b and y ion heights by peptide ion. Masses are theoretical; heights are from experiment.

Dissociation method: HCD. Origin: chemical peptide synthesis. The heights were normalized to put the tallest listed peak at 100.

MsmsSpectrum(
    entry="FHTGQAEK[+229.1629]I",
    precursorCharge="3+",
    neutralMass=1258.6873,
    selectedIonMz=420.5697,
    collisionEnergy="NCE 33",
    peaks=[
    (132.102,40,"y1"),
    (285.135,67,"b2"),
    (286.135,18,"b5^2"),
    (386.182,18,"b3"),
    (443.204,9,"b4"),
    (489.360,100,"y2"),
    (564.804,14,"b8^2"),
    (571.262,28,"b5"),
    (618.402,25,"y3"),
    (642.299,23,"b6"),
    (689.440,6,"y4")
]
)

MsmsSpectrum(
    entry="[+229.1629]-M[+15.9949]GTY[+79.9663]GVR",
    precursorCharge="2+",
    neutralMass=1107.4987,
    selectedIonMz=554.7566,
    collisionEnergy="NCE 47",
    peaks=[
    (175.119,100,"y1"),
    (274.187,10,"y2"),
    (331.209,11,"y3"),
    (338.147,1,"y5^2"),
    (366.657,2,"y6^2"),
    (377.206,3,"b1"),
    (434.227,2,"b2"),
    (535.275,4,"b3"),
    (574.238,30,"y4"),
    (675.286,7,"y5"),
    (732.308,41,"y6"),
    (778.304,1,"b4"),
    (835.326,2,"b5")
]
)

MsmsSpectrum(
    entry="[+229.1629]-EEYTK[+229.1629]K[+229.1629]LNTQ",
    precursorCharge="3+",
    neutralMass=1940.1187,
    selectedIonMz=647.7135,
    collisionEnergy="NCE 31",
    peaks=[
    (147.076,21,"y1"),
    (248.124,23,"y2"),
    (359.213,52,"b1"),
    (488.255,58,"b2"),
    (555.316,26,"b5^2"),
    (595.387,13,"y6^2"),
    (645.911,39,"y7^2"),
    (651.319,32,"b3"),
    (727.443,100,"y8^2"),
    (733.945,16,"b6^2"),
    (790.487,24,"b7^2"),
    (791.964,77,"y9^2"),
    (832.509,40,"y5"),
    (847.508,60,"b8^2"),
    (898.032,18,"b9^2")
]
)

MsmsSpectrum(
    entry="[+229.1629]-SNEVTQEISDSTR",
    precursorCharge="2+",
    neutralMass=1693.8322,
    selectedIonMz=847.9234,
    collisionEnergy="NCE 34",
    peaks=[
    (175.119,26,"y1"),
    (276.167,7,"y2"),
    (317.202,19,"b1"),
    (363.199,100,"y3"),
    (431.245,13,"b2"),
    (478.226,5,"y4"),
    (560.288,49,"b3"),
    (565.258,13,"y5"),
    (659.356,41,"b4"),
    (678.342,23,"y6"),
    (760.404,20,"b5"),
    (807.384,8,"y7"),
    (888.462,17,"b6"),
    (935.443,10,"y8"),
    (1017.505,38,"b7"),
    (1036.491,22,"y9"),
    (1130.589,15,"b8"),
    (1135.559,19,"y10"),
    (1217.621,4,"b9"),
    (1264.602,5,"y11"),
    (1332.648,33,"b10"),
    (1378.645,10,"y12"),
    (1419.680,3,"b11"),
    (1520.728,7,"b12")
]
)

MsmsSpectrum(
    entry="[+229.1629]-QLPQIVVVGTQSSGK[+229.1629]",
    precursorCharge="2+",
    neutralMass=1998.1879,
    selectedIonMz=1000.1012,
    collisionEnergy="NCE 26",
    peaks=[
    (358.229,39,"b1"),
    (376.276,7,"y1"),
    (433.297,9,"y2"),
    (471.313,100,"b2"),
    (520.329,6,"y3"),
    (568.366,2,"b3"),
    (607.361,9,"y4"),
    (696.424,7,"b4"),
    (735.420,5,"y5"),
    (764.948,5,"y13^2"),
    (809.508,16,"b5"),
    (821.490,5,"y14^2"),
    (836.468,5,"y6"),
    (893.489,29,"y7"),
    (908.577,15,"b6"),
    (992.557,25,"y8"),
    (1007.645,13,"b7"),
    (1091.626,14,"y9"),
    (1106.714,12,"b8"),
    (1163.735,1,"b9"),
    (1190.694,8,"y10"),
    (1303.778,2,"y11"),
    (1528.890,12,"y13"),
    (1641.974,2,"y14")
]
)

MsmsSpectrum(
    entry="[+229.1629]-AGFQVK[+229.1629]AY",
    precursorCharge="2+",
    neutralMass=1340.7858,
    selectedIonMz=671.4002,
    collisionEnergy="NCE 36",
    peaks=[
    (182.081,1,"y1"),
    (301.207,44,"b1"),
    (358.229,32,"b2"),
    (505.297,45,"b3"),
    (545.345,93,"b6^2"),
    (580.863,41,"b7^2"),
    (610.376,65,"y3"),
    (633.356,100,"b4"),
    (709.445,33,"y4"),
    (732.424,53,"b5"),
    (837.503,18,"y5"),
    (984.572,9,"y6"),
    (1041.593,32,"y7")
]
)

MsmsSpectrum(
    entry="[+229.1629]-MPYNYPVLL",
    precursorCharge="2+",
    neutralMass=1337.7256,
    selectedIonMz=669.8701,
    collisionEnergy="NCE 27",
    peaks=[
    (132.102,2,"y1"),
    (245.186,46,"y2"),
    (361.211,8,"b1"),
    (441.307,26,"y4"),
    (604.370,3,"y5"),
    (621.327,5,"b3"),
    (735.370,57,"b4"),
    (898.433,100,"b5"),
    (995.486,1,"b6"),
    (1094.554,50,"b7"),
    (1207.638,3,"b8")
]
)

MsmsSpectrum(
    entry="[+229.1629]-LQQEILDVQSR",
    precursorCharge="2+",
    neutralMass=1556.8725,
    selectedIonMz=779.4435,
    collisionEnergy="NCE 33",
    peaks=[
    (175.119,20,"y1"),
    (343.254,30,"b1"),
    (471.313,30,"b2"),
    (489.278,100,"y4"),
    (728.414,30,"b4"),
    (841.498,20,"b5"),
    (1069.609,30,"b7")
]
)

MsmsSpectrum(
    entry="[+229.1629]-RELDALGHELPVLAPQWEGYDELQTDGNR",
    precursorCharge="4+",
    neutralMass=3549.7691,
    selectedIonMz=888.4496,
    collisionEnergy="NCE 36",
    peaks=[
    (175.119,9,"y1"),
    (289.162,2,"y2"),
    (346.183,37,"y3"),
    (374.547,2,"b8^3"),
    (417.561,8,"b9^3"),
    (455.256,20,"b10^3"),
    (461.210,9,"y4"),
    (487.607,8,"b11^3"),
    (492.787,2,"b7^2"),
    (520.630,15,"b12^3"),
    (558.324,7,"b13^3"),
    (561.317,18,"b8^2"),
    (562.258,23,"y5"),
    (582.003,5,"b14^3"),
    (625.838,60,"b9^2"),
    (682.380,100,"b10^2"),
    (690.317,20,"y6"),
    (719.067,2,"b17^3"),
    (730.907,27,"b11^2"),
    (743.425,17,"b4"),
    (780.441,58,"b12^2"),
    (803.401,20,"y7"),
    (814.462,2,"b5"),
    (836.983,55,"b13^2"),
    (872.501,81,"b14^2"),
    (904.398,5,"y15^2"),
    (927.546,6,"b6"),
    (932.443,20,"y8"),
    (984.568,6,"b7"),
    (985.057,31,"b16^2"),
    (1047.470,22,"y9"),
    (1121.626,2,"b8"),
    (1171.129,2,"b19^2"),
    (1210.533,9,"y10"),
    (1250.669,6,"b9"),
    (1267.555,41,"y11"),
    (1363.753,12,"b10"),
    (1396.598,11,"y12"),
    (1582.677,11,"y13"),
    (1743.995,2,"b14"),
    (1807.788,3,"y15")
]
)

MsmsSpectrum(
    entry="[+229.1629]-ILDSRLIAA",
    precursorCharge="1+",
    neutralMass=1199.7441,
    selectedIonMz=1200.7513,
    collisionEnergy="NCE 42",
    peaks=[
    (161.092,3,"y2"),
    (274.176,3,"y3"),
    (343.254,91,"b1"),
    (456.338,35,"b2"),
    (543.361,5,"y5"),
    (571.365,97,"b3"),
    (630.393,100,"y6"),
    (658.397,14,"b4"),
    (745.420,5,"y7"),
    (814.498,14,"b5")
]
)

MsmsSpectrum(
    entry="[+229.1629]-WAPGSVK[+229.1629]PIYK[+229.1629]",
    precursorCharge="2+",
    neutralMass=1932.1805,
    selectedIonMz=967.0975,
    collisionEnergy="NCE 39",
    peaks=[
    (376.276,43,"y1"),
    (416.250,98,"b1"),
    (487.287,85,"b2"),
    (539.339,31,"y2"),
    (553.871,10,"y5^2"),
    (592.863,15,"b7^2"),
    (641.361,9,"b4"),
    (723.958,43,"y9^2"),
    (728.393,21,"b5"),
    (749.476,100,"y4"),
    (759.476,17,"y10^2"),
    (827.461,12,"b6"),
    (1106.734,25,"y5"),
    (1184.719,23,"b7"),
    (1292.834,9,"y7"),
    (1349.856,6,"y8"),
    (1446.908,38,"y9"),
    (1517.946,6,"y10")
]
)

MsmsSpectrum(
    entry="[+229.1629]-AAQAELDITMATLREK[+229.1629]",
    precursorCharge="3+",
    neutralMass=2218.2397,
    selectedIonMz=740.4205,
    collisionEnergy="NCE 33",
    peaks=[
    (301.207,29,"b1"),
    (372.244,29,"b2"),
    (376.276,71,"y1"),
    (500.303,14,"b3"),
    (646.384,100,"y9^2"),
    (700.383,29,"b5"),
    (760.439,14,"y11^2"),
    (860.479,14,"y13^2"),
    (924.509,14,"y14^2"),
    (928.494,57,"b7"),
    (960.027,29,"y15^2")
]
)

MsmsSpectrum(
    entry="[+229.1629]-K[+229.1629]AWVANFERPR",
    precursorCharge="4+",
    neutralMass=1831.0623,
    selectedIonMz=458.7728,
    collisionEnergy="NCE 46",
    peaks=[
    (136.589,1,"y2^2"),
    (175.119,59,"y1"),
    (214.640,10,"y3^2"),
    (272.172,68,"y2"),
    (279.161,2,"y4^2"),
    (294.218,33,"b1^2"),
    (329.736,78,"b2^2"),
    (352.696,5,"y5^2"),
    (409.717,3,"y6^2"),
    (422.776,100,"b3^2"),
    (428.273,6,"y3"),
    (445.236,7,"y7^2"),
    (472.310,35,"b4^2"),
    (494.770,5,"y8^2"),
    (507.829,16,"b5^2"),
    (557.315,4,"y4"),
    (564.850,8,"b6^2"),
    (587.809,2,"y9^2"),
    (623.328,1,"y10^2"),
    (658.465,9,"b2"),
    (704.384,5,"y5"),
    (818.427,5,"y6"),
    (844.545,4,"b3"),
    (889.464,11,"y7"),
    (943.613,2,"b4"),
    (988.532,4,"y8"),
    (1174.612,1,"y9"),
    (1245.649,2,"y10")
]
)

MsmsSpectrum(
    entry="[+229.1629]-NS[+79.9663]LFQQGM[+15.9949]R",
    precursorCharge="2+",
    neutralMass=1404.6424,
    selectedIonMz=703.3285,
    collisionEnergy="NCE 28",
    peaks=[
    (175.119,84,"y1"),
    (322.154,7,"y2"),
    (344.213,100,"b1"),
    (379.176,32,"y3"),
    (507.234,26,"y4"),
    (511.211,58,"b2"),
    (624.296,8,"b3"),
    (771.364,35,"b4"),
    (782.361,24,"y6"),
    (895.445,34,"y7"),
    (899.423,24,"b5"),
    (1027.481,16,"b6"),
    (1084.503,6,"b7"),
    (1231.538,7,"b8")
]
)